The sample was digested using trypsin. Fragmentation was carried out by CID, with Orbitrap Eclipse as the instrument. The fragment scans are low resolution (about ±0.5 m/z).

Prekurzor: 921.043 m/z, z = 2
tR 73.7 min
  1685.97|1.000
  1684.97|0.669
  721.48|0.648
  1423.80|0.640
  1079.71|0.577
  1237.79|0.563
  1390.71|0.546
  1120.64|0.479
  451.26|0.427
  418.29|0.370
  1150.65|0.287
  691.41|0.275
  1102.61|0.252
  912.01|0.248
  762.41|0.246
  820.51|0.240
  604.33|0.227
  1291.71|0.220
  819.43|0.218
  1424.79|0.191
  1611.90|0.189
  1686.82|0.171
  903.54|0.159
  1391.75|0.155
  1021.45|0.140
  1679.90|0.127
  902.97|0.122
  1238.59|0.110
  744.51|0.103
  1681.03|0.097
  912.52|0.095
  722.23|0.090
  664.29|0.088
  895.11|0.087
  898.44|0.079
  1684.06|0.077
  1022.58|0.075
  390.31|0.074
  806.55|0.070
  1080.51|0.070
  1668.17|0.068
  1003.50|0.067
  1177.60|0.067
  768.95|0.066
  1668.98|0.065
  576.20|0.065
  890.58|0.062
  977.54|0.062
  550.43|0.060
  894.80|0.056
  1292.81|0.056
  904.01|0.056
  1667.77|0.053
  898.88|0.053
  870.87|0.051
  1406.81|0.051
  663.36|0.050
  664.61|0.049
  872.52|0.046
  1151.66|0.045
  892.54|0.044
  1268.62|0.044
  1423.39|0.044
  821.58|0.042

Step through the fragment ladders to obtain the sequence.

For precursor m/z 921.043 and charge 2+: neutral mass 1840.071 Da.

y series, read from the C-terminus, starting from water plus a proton (19.018):
y1 451.26: +432.24 = K(+304.21)
y2 550.43: +99.17 = V
y3 664.29: +113.86 = N
y4 721.48: +57.19 = G
y5 820.51: +99.03 = V
y? 1079.71: +259.20 = perhaps C(+57.02) + V, or M + Q (order unknown)
y? 1150.65: +70.94 = A
y? 1237.79: +87.14 = S
y? 1423.80: +186.01 = W
Last y ion to MH+: 417.28 = L/I with the terminal +304.21

b ladder (N-terminus first), start = proton (1.007):
b1 418.29: +417.28 = L/I with the terminal +304.21
b2 604.33: +186.04 = W
b3 691.41: +87.08 = S
b4 762.41: +71.00 = A
b5 819.43: +57.02 = G
b7 1021.45: +202.02 = perhaps A + M, or D + S, or T + T (order unknown)
b8 1120.64: +99.19 = V
b9 1177.60: +56.96 = G
b10 1291.71: +114.11 = N
b11 1390.71: +99.00 = V
Gap from the last b ion to MH+ - H2O: 432.36 = K(+304.21)

Reading, N- to C-terminus: [+304.2071]-LWSAG<202.02>VGNVK[+304.2071] (unresolved stretches are given as masses). Any L could be I.

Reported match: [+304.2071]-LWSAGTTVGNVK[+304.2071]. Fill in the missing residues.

- TT: calculated 202.095, observed 202.02
Total: 1840.070 Da calculated, 1840.071 Da from the precursor.

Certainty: secure
Identified fragments: a1 = 390.31 | b1 = 418.29 | y1 = 451.26 | y2 = 550.43 | b2 = 604.33 | a3 = 663.36 | y3 = 664.29 | b3 = 691.41 | y4 = 721.48 | b4-H2O = 744.51 | b4 = 762.41 | b5 = 819.43 | y5 = 820.51 | y5 iso1 = 821.58 | a6 = 892.54 | y6-H2O = 903.54 | prec-H2O^2 = 912.01 | b7-H2O = 1003.50 | b7 = 1021.45 | y8 = 1079.71 | b8-H2O = 1102.61 | b8 = 1120.64 | y9 = 1150.65 | y9 iso1 = 1151.66 | b9 = 1177.60 | y10 = 1237.79 | y10 iso1 = 1238.59 | b10 = 1291.71 | b10 iso1 = 1292.81 | b11 = 1390.71 | b11 iso1 = 1391.75 | y11-NH3 = 1406.81 | y11 = 1423.80 | y11 iso1 = 1424.79